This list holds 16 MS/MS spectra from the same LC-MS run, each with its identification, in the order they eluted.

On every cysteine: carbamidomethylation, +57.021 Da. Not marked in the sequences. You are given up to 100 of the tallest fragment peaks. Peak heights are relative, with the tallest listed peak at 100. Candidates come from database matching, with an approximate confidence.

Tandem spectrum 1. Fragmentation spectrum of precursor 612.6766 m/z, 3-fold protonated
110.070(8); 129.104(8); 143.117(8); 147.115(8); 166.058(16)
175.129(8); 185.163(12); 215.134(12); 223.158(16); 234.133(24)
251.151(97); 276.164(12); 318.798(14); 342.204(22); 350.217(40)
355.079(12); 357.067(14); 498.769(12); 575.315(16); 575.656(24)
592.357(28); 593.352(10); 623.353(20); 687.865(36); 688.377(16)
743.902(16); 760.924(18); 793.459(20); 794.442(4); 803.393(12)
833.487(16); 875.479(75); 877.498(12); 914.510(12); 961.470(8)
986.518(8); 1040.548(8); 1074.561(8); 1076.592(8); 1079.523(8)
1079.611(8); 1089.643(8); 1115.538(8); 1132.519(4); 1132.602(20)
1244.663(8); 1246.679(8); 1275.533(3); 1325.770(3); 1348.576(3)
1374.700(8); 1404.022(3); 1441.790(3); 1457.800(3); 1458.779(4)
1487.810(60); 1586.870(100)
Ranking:
* LHVIELGAQPGRPSFSK	fairly high, 90%
Elemental formula: C83H134N24O23; Theoretical neutral mass: 1835.0054 Da; Matched intensity: 33%; From protein: Clathrin heavy chain like (CEY00_Acc27821, A0A2R6PLJ2); Taxon: Actinidia chinensis
Assigned peaks: 251.15 = b2, 875.48 = y8, 350.22 = b3, 342.20 = VIE internal, 223.16 = a2, 743.90 = y14(2+), 833.49 = b8, 110.07 = imm(H), 147.12 = y1, 986.52 = y9-NH3, 1074.56 = y10, 1244.66 = y12

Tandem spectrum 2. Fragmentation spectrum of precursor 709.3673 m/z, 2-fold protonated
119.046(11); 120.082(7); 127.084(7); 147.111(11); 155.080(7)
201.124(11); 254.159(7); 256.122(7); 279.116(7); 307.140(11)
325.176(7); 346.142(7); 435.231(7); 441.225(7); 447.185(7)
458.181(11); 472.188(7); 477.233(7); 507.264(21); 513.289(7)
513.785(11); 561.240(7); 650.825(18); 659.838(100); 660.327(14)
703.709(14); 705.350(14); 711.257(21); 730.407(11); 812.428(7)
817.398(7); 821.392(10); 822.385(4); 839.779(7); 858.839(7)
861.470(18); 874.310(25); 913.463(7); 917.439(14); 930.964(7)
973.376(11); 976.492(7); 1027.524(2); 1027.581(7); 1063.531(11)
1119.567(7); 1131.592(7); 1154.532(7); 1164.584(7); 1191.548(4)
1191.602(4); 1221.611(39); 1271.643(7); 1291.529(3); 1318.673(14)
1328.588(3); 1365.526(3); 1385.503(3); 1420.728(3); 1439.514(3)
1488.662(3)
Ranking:
* VPGTSDLQISLCK	high, 99%
Elemental formula: C60H104N16O21S; Theoretical neutral mass: 1416.7283 Da; Matched intensity: 40%; From protein: 26S proteasome non-ATPase regulatory subunit like (CEY00_Acc32956, A0A2R6P3Z1); Taxon: Actinidia chinensis
Assigned peaks: 659.84 = y12(2+), 1221.61 = y11, 507.26 = y4, 650.83 = y12-H2O(2+), 861.47 = y7, 1318.67 = y12, 147.11 = y1, 307.14 = y2, 1063.53 = y9, 976.49 = y8, 1164.58 = y10, 1271.64 = b12

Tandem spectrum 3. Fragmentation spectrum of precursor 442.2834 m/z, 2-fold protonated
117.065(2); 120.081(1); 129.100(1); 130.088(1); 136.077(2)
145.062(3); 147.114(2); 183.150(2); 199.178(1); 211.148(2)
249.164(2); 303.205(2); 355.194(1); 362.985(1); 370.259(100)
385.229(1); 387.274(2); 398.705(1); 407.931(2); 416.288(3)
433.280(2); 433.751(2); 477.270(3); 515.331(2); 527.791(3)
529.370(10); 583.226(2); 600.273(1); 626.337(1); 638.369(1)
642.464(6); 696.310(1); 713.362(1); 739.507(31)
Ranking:
* GSPLLLGVK	high, 99%
Elemental formula: C41H74N10O11; Theoretical neutral mass: 882.5539 Da; Matched intensity: 81%; From protein: glutamine--fructose-6-phosphate transaminase (isomerizing) (CEY00_Acc17058, A0A2R6QKN4); Taxon: Actinidia chinensis
Assigned peaks: 370.26 = y7(2+), 739.51 = y7, 529.37 = y5, 642.46 = y6, 145.06 = b2, 416.29 = y4, 147.11 = y1, 117.07 = a2, 433.28 = p-H2O(2+), 303.21 = y3, 130.09 = y1-NH3, 355.19 = b4

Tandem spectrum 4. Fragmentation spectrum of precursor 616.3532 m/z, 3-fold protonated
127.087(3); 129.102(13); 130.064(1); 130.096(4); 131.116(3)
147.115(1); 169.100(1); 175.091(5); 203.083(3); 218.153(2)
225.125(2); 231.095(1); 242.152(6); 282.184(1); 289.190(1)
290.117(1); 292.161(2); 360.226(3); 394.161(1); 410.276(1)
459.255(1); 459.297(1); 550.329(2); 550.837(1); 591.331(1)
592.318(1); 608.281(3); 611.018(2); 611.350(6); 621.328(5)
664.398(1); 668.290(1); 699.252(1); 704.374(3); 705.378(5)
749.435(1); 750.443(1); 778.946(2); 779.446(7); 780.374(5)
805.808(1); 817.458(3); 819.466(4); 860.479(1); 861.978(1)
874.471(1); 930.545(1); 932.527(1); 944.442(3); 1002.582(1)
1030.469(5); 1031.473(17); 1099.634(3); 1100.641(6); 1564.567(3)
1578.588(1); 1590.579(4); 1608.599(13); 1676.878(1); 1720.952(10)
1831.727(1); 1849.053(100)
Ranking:
* KYTEVKPALLNMVAAAK	fairly high, 90%
Elemental formula: C84H143N21O23S; Theoretical neutral mass: 1846.0386 Da; Matched intensity: 12%
Assigned peaks: 129.10 = y1-H2O, 621.33 = b5, 817.46 = y8, 704.37 = y7, 360.23 = y4, 218.15 = y2, 292.16 = b2, 930.55 = y9, 459.26 = b8(2+), 147.12 = y1, 289.19 = y3, 459.30 = y5

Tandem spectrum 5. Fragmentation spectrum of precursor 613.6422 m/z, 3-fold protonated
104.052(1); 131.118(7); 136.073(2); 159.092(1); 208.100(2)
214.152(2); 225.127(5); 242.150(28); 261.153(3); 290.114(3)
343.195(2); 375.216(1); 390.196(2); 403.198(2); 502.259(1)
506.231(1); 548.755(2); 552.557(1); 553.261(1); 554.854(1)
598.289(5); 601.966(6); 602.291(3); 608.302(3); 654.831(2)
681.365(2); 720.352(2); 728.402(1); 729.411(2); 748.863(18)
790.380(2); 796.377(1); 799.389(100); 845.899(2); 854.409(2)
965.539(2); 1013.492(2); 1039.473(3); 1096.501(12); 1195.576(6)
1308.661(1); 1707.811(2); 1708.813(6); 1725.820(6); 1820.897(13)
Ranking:
* LQTGMIVGGWDKYEGGK	high, 99%
Elemental formula: C82H127N21O25S; Theoretical neutral mass: 1837.9033 Da; Matched intensity: 82%
Assigned peaks: 799.39 = y15(2+), 242.15 = b2, 748.86 = y14(2+), 1096.50 = y10, 1725.82 = y16, 1195.58 = y11, 1708.81 = y16-NH3, 225.13 = b2-NH3, 598.29 = y11(2+), 1039.47 = y9, 290.11 = TGM internal, 261.15 = y3, 654.83 = y12(2+), 854.41 = y16-H2O(2+), 390.20 = y4, 1707.81 = y16-H2O, 548.76 = y10(2+), 790.38 = y15-H2O(2+), 343.20 = b3, 681.37 = y6, 720.35 = y13(2+), 403.20 = TGMI internal, 214.15 = a2, 136.07 = imm(Y), 796.38 = y7, 104.05 = imm(M), 159.09 = imm(W), 553.26 = y5, 1308.66 = y12

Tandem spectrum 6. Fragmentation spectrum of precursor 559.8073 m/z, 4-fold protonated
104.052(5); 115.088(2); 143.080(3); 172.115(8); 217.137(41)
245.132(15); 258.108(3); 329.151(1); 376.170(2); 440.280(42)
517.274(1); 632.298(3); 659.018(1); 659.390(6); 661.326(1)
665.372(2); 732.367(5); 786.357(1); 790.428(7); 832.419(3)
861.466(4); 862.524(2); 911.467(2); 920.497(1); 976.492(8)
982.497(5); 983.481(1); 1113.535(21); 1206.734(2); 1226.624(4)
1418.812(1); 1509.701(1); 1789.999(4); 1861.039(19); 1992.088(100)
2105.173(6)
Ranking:
* MIMATNRPDVLDPALLRPGR	fairly high, 90%
Elemental formula: C96H166N30O27S2; Theoretical neutral mass: 2235.1980 Da; Matched intensity: 72%
Assigned peaks: 1992.09 = y18, 440.28 = y8(2+), 217.14 = a2, 1861.04 = y17, 245.13 = b2, 2105.17 = y19, 104.05 = imm(M), 1790.00 = y16, 862.52 = y8-NH3, 376.17 = b3, 1206.73 = y11, 1418.81 = y13

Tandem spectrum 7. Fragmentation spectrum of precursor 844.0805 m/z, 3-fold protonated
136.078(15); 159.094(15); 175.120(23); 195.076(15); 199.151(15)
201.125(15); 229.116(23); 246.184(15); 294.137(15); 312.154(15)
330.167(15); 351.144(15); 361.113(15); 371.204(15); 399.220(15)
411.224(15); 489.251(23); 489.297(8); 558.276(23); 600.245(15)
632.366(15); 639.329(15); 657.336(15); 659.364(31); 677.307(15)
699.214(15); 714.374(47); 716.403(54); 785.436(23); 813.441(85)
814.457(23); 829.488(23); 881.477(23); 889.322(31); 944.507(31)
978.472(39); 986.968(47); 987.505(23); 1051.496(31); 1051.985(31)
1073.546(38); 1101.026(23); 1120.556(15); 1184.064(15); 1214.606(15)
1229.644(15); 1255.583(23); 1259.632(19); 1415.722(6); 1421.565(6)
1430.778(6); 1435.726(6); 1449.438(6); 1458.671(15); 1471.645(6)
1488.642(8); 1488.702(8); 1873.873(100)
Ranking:
* ETVVEVPNCSWEDIGGLENVKR	fairly high, 90%
Elemental formula: C108H172N30O38S; Theoretical neutral mass: 2529.2170 Da; Matched intensity: 31%; From protein: Cell division cycle protein 48 (CEY00_Acc08525, A0A2R6R818); Taxon: Actinidia chinensis
Assigned peaks: 1873.87 = y16, 986.97 = y17(2+), 978.47 = y17-NH3(2+), 1051.50 = y18(2+), 1101.03 = y19(2+), 175.12 = y1, 558.28 = b5, 159.09 = imm(W), 312.15 = b3-H2O, 330.17 = b3, 411.22 = b4-H2O, 639.33 = b6-H2O, 657.34 = b6, 1229.64 = y11, 1415.72 = y12

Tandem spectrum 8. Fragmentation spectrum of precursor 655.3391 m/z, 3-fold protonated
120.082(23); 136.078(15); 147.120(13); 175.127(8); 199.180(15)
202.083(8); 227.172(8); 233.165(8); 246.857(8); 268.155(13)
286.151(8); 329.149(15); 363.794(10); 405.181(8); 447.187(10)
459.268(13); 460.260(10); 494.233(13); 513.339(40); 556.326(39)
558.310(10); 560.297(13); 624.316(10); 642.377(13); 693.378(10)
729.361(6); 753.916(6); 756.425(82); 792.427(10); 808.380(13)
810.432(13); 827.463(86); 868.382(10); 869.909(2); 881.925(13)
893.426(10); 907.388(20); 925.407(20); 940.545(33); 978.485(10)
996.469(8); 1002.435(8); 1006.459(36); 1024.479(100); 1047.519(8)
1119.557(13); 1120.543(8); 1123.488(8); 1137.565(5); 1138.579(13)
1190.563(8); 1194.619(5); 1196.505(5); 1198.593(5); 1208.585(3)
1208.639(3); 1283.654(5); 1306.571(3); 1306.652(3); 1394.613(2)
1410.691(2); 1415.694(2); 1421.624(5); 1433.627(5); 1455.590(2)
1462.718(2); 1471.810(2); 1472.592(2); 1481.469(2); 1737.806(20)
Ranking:
* EMLDHLEGVLANEPVAVK	fairly high, 90%
Elemental formula: C86H142N22O28S; Theoretical neutral mass: 1963.0085 Da; Matched intensity: 50%; From protein: alpha,alpha-trehalose-phosphate synthase (UDP-forming) (CEY00_Acc25163, A0A2R6PY32); Taxon: Actinidia chinensis
Assigned peaks: 1024.48 = b9, 827.46 = y8, 756.43 = y7, 513.34 = y5, 1006.46 = b9-H2O, 940.55 = y9, 907.39 = b8-H2O, 925.41 = b8, 642.38 = y6, 810.43 = y8-NH3, 1119.56 = b10-H2O, 868.38 = b7, 1137.57 = b10, 1208.59 = b11, 1208.64 = y12-NH3

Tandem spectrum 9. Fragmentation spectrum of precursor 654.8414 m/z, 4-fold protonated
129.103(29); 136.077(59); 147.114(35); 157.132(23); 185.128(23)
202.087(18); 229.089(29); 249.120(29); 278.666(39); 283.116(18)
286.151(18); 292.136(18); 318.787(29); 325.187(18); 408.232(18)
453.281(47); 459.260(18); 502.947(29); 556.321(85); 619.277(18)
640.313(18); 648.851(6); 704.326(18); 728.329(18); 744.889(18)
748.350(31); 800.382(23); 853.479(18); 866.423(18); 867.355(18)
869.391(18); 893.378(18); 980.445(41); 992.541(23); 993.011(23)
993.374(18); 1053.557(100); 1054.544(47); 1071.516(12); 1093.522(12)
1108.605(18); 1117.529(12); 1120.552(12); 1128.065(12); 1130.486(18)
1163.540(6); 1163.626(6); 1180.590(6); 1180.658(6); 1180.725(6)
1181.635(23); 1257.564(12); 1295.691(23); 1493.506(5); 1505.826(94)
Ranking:
* FTIDGVDYSLPINKPPNSLHGGFK	fairly high, 90%
Elemental formula: C121H182N30O35; Theoretical neutral mass: 2615.3384 Da; Matched intensity: 45%; From protein: Aldose 1-epimerase (CEY00_Acc29867, A0A2R6PE31); Taxon: Actinidia chinensis
Assigned peaks: 1053.56 = y10, 1505.83 = y14, 136.08 = imm(Y), 453.28 = PINK internal, 980.45 = b9-H2O, 147.11 = y1, 748.35 = b7, 129.10 = y1-H2O, 249.12 = b2, 1181.64 = y11, 1295.69 = y12, 744.89 = y14-NH3(2+), 325.19 = PIN internal, 408.23 = y4, 853.48 = y16(2+), 1093.52 = b10-H2O, 1128.07 = y21(2+), 1163.63 = y11-H2O

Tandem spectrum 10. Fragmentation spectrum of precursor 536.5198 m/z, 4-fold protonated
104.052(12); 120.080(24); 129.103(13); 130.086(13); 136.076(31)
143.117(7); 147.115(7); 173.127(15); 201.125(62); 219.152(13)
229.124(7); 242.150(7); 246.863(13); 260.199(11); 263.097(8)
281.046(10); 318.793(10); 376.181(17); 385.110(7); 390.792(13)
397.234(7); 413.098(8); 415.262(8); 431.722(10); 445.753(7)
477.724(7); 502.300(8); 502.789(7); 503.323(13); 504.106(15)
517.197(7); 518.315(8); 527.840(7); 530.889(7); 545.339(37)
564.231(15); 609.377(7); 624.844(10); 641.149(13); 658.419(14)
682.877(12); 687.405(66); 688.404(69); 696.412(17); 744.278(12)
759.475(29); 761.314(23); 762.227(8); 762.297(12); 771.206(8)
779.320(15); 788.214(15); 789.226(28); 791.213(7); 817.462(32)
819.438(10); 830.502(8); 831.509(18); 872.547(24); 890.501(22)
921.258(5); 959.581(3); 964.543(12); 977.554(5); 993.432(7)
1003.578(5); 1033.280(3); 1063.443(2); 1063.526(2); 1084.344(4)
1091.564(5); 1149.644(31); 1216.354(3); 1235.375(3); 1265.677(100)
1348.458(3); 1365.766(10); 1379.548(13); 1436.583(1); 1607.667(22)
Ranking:
* YGLDDNTVDFIGHSLALHR	fairly high, 90%
Elemental formula: C95H143N27O30; Theoretical neutral mass: 2142.0494 Da; Matched intensity: 26%
Assigned peaks: 1265.68 = y11, 136.08 = imm(Y), 120.08 = imm(F), 761.31 = b7-H2O, 890.50 = y8, 696.41 = y6, 564.23 = b5, 779.32 = b7, 682.88 = y12(2+), 762.30 = b7-NH3, 502.30 = y9(2+), 445.75 = y8(2+), 609.38 = y5, 993.43 = b9, 1003.58 = y9

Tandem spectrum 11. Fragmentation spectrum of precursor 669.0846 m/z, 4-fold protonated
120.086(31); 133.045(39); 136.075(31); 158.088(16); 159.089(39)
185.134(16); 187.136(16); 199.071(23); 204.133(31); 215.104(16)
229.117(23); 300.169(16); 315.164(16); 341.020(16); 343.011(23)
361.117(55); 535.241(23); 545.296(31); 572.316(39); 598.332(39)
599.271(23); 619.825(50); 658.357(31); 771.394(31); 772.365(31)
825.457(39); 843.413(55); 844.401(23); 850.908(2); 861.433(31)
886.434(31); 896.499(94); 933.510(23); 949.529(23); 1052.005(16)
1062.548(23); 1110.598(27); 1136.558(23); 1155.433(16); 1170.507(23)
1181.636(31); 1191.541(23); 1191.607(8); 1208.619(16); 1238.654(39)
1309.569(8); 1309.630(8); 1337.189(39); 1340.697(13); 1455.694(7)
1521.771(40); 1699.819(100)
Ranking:
* ISSVNAMSALCEATGADVAQVSHAVGK	fairly high, 90%
Elemental formula: C110H185N33O40S2; Theoretical neutral mass: 2672.2898 Da; Matched intensity: 48%; From protein: UDP-glucose 6-dehydrogenase (CEY00_Acc31472, A0A2R6PBQ6); Taxon: Actinidia chinensis
Assigned peaks: 1699.82 = y17, 896.50 = y9, 361.12 = CEA internal, 843.41 = b9-H2O, 619.83 = y13(2+), 1521.77 = y16-H2O, 133.05 = imm(C(cam)), 598.33 = y6, 825.46 = y8, 1238.65 = y13, 204.13 = y2, 772.37 = b8-H2O, 1181.64 = y12, 1110.60 = y11, 844.40 = b9-NH3, 215.10 = DV internal

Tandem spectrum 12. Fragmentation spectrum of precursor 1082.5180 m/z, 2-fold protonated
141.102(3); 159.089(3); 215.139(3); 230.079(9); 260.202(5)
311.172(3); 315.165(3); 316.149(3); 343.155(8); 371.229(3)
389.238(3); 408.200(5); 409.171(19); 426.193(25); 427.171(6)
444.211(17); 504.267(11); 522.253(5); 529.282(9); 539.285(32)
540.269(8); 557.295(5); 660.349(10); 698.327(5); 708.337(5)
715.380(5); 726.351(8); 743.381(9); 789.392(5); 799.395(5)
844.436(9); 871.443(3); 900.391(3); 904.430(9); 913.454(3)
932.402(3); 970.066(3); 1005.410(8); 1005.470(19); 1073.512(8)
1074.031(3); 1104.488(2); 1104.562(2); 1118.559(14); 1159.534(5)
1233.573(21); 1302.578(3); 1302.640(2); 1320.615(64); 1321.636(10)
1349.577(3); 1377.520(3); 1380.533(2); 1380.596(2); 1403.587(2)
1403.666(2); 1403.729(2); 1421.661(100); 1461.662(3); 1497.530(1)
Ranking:
* DNLTLWTSDITDEGVDEIK	high, 99%
Elemental formula: C93H146N22O37; Theoretical neutral mass: 2163.0219 Da; Matched intensity: 76%; From protein: 14-3-3-like protein (CEY00_Acc02249, A0A2R6RYF6); Taxon: Actinidia chinensis
Assigned peaks: 1421.66 = y13, 1320.62 = y12, 539.29 = b5-H2O, 426.19 = b4-H2O, 1233.57 = y11, 1005.47 = y9, 444.21 = b4, 1118.56 = y10, 504.27 = y4, 660.35 = y6, 743.38 = b6, 904.43 = y8, 230.08 = b2, 844.44 = b7, 540.27 = b5-NH3, 343.16 = b3, 726.35 = b6-NH3, 1073.51 = p-H2O(2+), 557.30 = b5, 789.39 = y7, 260.20 = y2, 715.38 = a6, 913.45 = b8-H2O, 215.14 = LT internal, 315.17 = a3, 316.15 = SDI internal, 371.23 = y3-H2O, 389.24 = y3, 1403.67 = y13-H2O

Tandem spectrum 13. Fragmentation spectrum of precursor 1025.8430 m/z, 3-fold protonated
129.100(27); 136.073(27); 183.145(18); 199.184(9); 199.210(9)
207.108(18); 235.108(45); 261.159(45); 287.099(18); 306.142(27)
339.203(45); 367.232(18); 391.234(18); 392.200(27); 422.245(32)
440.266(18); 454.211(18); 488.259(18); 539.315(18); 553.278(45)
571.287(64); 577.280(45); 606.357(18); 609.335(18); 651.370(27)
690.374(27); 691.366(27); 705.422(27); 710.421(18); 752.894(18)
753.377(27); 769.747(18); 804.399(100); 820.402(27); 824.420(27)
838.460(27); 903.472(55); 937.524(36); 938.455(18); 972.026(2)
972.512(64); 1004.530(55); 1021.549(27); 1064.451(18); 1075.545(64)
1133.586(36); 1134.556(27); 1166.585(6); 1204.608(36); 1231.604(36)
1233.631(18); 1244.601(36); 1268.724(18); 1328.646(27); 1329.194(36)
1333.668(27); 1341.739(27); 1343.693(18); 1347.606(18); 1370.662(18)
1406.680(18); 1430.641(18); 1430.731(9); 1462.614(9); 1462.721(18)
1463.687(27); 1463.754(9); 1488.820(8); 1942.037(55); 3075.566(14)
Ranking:
* TMPAAVPAVVFLSGGQSEEEATVNLNAMNK	fairly high, 90%
Elemental formula: C132H215N35O45S2; Theoretical neutral mass: 3074.5053 Da; Matched intensity: 43%; From protein: Fructose-bisphosphate aldolase (CEY00_Acc13454, A0A2R6QW32); Taxon: Actinidia chinensis
Assigned peaks: 804.40 = y7, 571.29 = b6, 1075.55 = y10, 903.47 = y8, 1004.53 = y9, 261.16 = y2, 339.20 = PAAV internal, 553.28 = b6-H2O, 577.28 = y5, 937.52 = b10, 1204.61 = y11, 1244.60 = y24-NH3(2+), 1329.19 = y26-H2O(2+), 392.20 = y3, 690.37 = y6, 838.46 = b9, 1333.67 = y12, 1341.74 = b14, 454.21 = b5-H2O, 1462.72 = y13

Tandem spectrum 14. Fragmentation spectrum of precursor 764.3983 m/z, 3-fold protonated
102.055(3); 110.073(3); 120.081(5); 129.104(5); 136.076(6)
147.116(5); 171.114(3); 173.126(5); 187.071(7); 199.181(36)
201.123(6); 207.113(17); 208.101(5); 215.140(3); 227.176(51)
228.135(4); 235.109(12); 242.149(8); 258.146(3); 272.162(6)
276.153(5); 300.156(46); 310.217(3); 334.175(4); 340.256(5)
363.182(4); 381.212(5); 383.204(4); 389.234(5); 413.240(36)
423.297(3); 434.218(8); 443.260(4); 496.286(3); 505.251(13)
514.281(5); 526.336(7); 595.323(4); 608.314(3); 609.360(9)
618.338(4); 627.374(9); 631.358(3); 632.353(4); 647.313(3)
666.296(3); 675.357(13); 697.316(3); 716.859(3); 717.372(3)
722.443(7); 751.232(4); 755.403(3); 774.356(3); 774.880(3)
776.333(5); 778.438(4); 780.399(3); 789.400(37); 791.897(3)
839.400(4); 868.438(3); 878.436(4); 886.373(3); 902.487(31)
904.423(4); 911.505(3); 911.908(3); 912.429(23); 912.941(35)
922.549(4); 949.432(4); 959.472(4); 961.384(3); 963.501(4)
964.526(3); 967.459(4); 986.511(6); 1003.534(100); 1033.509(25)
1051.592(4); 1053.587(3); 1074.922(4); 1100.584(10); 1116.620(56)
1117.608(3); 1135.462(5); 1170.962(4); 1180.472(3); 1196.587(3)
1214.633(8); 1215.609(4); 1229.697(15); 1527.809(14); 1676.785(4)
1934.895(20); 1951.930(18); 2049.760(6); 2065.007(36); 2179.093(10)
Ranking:
* ILIQFEDFANHNAFELLEK	high, 99%
Elemental formula: C107H159N25O31; Theoretical neutral mass: 2290.1634 Da; Matched intensity: 26%; From protein: Malic enzyme (CEY00_Acc28624, A0A2R6PHC2); Taxon: Actinidia chinensis
Assigned peaks: 227.18 = b2, 2065.01 = y17, 199.18 = a2, 912.43 = y15(2+), 1934.90 = y16-NH3, 1951.93 = y16, 1100.58 = y9, 1214.63 = y10, 276.15 = y2, 381.21 = y6-NH3(2+), 389.23 = y3, 120.08 = imm(F), 340.26 = b3, 967.46 = y16-H2O(2+), 1676.79 = y14, 778.44 = y6, 963.50 = y8, 716.86 = y12(2+), 258.15 = y2-H2O, 110.07 = imm(H), 102.06 = imm(E), 631.36 = y5, 1196.59 = y10-H2O
Probable second peptide in the scan: DALLITINGIAAGMR/2 at m/z 764.93, with 187.07 = b2, 300.16 = b3, 363.18 = y3, 413.24 = b4, 434.22 = y4, 505.25 = y5, 618.34 = y6, 675.36 = y7, 789.40 = y8, 902.49 = y9, 1003.53 = y10, 1116.62 = y11, 1229.70 = y12

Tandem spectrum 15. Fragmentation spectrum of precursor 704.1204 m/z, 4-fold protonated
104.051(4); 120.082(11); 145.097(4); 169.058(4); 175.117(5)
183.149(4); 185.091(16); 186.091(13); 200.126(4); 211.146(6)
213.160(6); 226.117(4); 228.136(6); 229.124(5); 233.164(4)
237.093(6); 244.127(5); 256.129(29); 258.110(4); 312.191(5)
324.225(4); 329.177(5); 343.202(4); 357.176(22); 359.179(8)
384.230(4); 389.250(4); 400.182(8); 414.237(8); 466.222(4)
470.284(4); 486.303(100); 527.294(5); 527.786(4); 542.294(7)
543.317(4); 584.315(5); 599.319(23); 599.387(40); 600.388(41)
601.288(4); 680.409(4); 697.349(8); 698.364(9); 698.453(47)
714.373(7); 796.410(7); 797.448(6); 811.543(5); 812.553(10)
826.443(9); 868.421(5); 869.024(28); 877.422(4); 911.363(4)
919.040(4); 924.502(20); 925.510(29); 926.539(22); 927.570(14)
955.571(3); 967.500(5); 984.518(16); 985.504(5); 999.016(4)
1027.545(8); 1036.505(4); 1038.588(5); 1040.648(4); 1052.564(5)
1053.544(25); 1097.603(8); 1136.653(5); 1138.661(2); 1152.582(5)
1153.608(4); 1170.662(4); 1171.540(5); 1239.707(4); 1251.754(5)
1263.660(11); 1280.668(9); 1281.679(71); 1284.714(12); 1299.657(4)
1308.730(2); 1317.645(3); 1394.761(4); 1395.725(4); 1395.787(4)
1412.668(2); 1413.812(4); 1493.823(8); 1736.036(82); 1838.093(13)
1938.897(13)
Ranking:
* ANVDPSLVQEVFFGNVLSANLGQAPAR	fairly high, 90%
Elemental formula: C125H197N35O39; Theoretical neutral mass: 2812.4508 Da; Matched intensity: 13%
Assigned peaks: 599.32 = y6, 984.52 = y10, 120.08 = imm(F), 826.44 = y8, 697.35 = b7, 400.18 = b4, 414.24 = y4, 1097.60 = y11, 542.29 = y5, 796.41 = b8, 229.12 = y2-NH3, 967.50 = y10-NH3, 1152.58 = b11, 175.12 = y1, 1299.66 = b12, 169.06 = b2-NH3, 343.20 = y3, 1036.51 = b10-NH3

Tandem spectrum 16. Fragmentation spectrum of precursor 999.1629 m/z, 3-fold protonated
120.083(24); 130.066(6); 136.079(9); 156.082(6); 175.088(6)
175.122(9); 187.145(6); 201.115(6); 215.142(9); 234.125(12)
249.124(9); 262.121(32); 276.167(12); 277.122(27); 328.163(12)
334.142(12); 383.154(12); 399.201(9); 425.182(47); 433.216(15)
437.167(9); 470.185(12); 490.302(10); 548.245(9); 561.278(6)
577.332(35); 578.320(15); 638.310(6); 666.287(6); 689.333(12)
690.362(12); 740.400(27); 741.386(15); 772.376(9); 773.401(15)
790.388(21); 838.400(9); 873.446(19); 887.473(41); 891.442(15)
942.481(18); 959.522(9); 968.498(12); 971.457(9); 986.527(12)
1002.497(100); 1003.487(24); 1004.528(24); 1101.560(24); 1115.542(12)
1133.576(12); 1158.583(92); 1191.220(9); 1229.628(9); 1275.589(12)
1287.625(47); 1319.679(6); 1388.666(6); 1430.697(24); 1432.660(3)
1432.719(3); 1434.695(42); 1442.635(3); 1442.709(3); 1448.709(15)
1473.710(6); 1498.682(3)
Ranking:
* TLSSTAQTTIEIDSLFEGVDFYSTITR	high, 99%
Elemental formula: C132H207N31O48; Theoretical neutral mass: 2994.4710 Da; Matched intensity: 64%
Assigned peaks: 1002.50 = y8, 1158.58 = y10, 1287.63 = y11, 1434.70 = y12, 887.47 = y7, 577.33 = y5, 740.40 = y6, 277.12 = FE internal, 1430.70 = b14-H2O, 1101.56 = y9, 120.08 = imm(F), 1004.53 = b10, 790.39 = b8, 873.45 = b9-H2O, 891.44 = b9, 1448.71 = b14, 276.17 = y2, 334.14 = FEG internal, 986.53 = b10-H2O, 1115.54 = b11-H2O, 1133.58 = b11, 490.30 = y4, 772.38 = b8-H2O, 175.12 = y1, 136.08 = imm(Y), 215.14 = b2, 249.12 = FE-CO internal, 1229.63 = b12-NH3, 561.28 = b6, 187.15 = a2

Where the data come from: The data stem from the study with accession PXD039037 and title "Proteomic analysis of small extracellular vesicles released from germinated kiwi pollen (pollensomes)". Organism(s): Actinidia chinensis. Extracellular vesicles (pollensomes) were isolated from the medium of kiwi pollen germinated in vitro and profiled by proteomics. The aim was to characterise the vesicle proteome and its markers such as ALIX homolog. EVs pelleted by ultracentrifugation (100000 g) from germination medium, lysed in RIPA, S-trap trypsin digestion, RP-HPLC (C18 microflow) on TripleTOF 6600+, data-dependent acquisition (Top 30). Sample details: material: extracellular vesicles from pollen; treatment: germinated pollen; medium: germination medium (10% sucrose, boric acid, calcium nitrate). For digestion, trypsin was used. Mass spectrometer: TripleTOF 6600.